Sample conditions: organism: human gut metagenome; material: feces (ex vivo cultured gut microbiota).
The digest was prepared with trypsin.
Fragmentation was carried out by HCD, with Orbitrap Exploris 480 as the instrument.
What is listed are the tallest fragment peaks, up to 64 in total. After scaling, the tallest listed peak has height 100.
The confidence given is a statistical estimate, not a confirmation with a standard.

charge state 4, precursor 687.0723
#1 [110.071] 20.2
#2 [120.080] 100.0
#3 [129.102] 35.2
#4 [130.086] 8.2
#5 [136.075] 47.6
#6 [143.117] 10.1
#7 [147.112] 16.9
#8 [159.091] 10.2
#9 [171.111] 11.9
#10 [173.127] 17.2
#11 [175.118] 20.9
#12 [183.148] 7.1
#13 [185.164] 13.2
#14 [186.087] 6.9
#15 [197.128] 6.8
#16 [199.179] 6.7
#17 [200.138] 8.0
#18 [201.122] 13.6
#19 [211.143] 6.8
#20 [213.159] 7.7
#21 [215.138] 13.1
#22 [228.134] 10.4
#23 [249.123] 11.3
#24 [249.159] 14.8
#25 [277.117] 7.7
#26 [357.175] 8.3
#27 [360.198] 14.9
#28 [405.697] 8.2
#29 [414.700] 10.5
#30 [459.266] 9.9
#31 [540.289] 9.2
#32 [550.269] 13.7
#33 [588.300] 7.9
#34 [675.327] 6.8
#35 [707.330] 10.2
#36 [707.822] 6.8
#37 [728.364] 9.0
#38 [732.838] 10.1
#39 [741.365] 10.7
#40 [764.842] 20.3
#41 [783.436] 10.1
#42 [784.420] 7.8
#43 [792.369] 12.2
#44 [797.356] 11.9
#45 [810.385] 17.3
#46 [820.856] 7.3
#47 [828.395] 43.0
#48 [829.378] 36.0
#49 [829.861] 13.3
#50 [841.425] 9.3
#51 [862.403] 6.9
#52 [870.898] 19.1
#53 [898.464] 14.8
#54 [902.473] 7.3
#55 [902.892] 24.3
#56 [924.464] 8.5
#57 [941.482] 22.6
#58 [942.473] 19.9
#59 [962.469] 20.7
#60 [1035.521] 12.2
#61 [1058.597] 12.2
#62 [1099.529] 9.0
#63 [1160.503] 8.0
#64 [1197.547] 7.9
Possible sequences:
  KGPAWSNSLFEDNAEHGLGM[Oxidation]EVGQR (prob. 99%)
Modifications: oxidation on M20 | Elemental formula: C117H177N35O40S | Precursor mass error: -0.4 ppm | Share of listed intensity explained: 59% | Neutral mass: 2744.260 Da | Order not shown by the fragments: K1-W5, S6-N7, F10-E11, N13-E15, G17-L18, G19-M20, G23-Q24
Fragment annotation: 120.080 immonium F; 828.395 b8; 902.892 y16²⁺; 941.482 b9; 175.118 y1; 962.469 y9; 764.842 y14²⁺; 110.071 immonium H; 870.898 y16-CH4SO²⁺; 810.385 b8-H2O; 173.127 internal SL-CO; 360.198 y3; 550.269 y10²⁺; 201.122 internal SL; 792.369 y7; 171.111 internal GL; 249.123 internal FE-CO; 741.365 b7; 414.700 b8²⁺; 228.134 internal GLG; 707.330 y13²⁺; 159.091 immonium W; 732.838 y14-CH4SO²⁺; 143.117 internal GL-CO; 459.266 y4; 540.289 b5; 1099.529 y10; 728.364 y7-CH4SO; 924.464 b9-NH3; 405.697 b8-H2O²⁺; 588.300 y5; 277.117 internal FE; 820.856 y15-NH3²⁺; 186.087 internal NA; 675.327 y13-CH4SO²⁺